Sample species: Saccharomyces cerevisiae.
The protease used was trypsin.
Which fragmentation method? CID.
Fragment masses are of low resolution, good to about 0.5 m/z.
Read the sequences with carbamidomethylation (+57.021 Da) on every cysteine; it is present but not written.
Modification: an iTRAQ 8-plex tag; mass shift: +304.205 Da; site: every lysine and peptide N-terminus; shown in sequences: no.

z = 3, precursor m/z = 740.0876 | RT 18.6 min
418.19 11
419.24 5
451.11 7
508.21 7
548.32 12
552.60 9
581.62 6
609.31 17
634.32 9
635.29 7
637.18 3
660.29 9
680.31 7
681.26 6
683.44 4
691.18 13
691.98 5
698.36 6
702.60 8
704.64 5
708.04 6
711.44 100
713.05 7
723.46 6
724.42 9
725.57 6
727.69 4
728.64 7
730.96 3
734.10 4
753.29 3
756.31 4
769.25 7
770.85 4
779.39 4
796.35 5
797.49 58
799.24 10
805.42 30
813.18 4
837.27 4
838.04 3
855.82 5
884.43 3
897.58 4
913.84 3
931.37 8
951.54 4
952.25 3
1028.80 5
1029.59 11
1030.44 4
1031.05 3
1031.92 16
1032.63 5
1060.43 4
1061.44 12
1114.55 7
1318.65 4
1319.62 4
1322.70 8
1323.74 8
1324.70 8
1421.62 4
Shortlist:
  NLQHPPIYNLDTGK, 0.99
Modifications: only the fixed ones | Matched intensity: 49% | Cleavages seen: 9 of 13 | Protein match: Probable phosphoglycerate mutase PMU1 (PMU1, P36069) | Residues: 264-277 | Precursor neutral mass: 2217.241 Da | Residues the ladder does not order: N1-Q3, P5-I7
Assigned peaks:
508.21  y2
552.60  b7 2+
609.31  y3
634.32  b8 2+
660.29  b3
691.18  b9 2+
711.44  y10 2+
724.42  y4
779.39  b4-H2O
797.49  b4
805.42  b11 2+
884.43  b13 2+
951.54  y6
1114.55  y7
1421.62  y10